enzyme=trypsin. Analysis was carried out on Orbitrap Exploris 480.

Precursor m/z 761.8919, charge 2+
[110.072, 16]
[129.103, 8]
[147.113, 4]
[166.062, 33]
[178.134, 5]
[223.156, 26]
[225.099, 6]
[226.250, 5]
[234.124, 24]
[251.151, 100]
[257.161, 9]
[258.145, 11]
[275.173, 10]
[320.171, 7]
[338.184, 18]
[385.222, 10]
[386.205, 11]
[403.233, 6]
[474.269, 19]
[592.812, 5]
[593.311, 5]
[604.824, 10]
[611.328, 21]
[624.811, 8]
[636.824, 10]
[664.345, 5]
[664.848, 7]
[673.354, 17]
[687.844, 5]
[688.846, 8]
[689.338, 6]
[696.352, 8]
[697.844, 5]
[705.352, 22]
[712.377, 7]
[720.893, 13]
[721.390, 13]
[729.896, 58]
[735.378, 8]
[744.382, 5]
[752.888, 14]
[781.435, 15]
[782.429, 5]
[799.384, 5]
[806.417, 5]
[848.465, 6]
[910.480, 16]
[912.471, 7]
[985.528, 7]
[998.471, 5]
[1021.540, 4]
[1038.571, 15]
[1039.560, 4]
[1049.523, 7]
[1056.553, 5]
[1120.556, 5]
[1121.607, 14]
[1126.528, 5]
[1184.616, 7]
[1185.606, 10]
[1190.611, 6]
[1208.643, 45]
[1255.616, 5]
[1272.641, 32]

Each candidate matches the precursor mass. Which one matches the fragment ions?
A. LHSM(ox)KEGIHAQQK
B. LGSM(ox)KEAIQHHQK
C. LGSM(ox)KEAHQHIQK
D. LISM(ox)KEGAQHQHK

Option A, LHSM(ox)KEGIHAQQK.

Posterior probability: 99%
Interpreted peaks: b2 (251.151); parent-CH4SO^2 (729.896); y11-CH4SO (1208.643); y11 (1272.641); a2 (223.156); y12^2 (705.352); y5 (611.328); y4 (474.269); b3 (338.184); y12-CH4SO^2 (673.354); y8 (910.480); imm. H (110.072); y7 (781.435); y9 (1038.571); parent-H2O^2 (752.888); y10-CH4SO (1121.607); y2-NH3 (258.145); y3-NH3 (386.205); y2 (275.173); y10 (1185.606); y11^2 (636.824); y11-CH4SO^2 (604.824); y3-H2O (385.222); y2-H2O (257.161); b12^2 (688.846); y12-H2O^2 (696.352); b11^2 (624.811); y1-H2O (129.103); b7-CH4SO (735.378); b9-CH4SO (985.528); b8 (912.471); b9 (1049.523); b3-H2O (320.171); b11-CH4SO (1184.616); y3 (403.233); HS internal (225.099); b8-CH4SO (848.465); b7 (799.384); y11-NH3 (1255.616); b10 (1120.556); y10^2 (593.311); y9-NH3 (1021.540); y1 (147.113)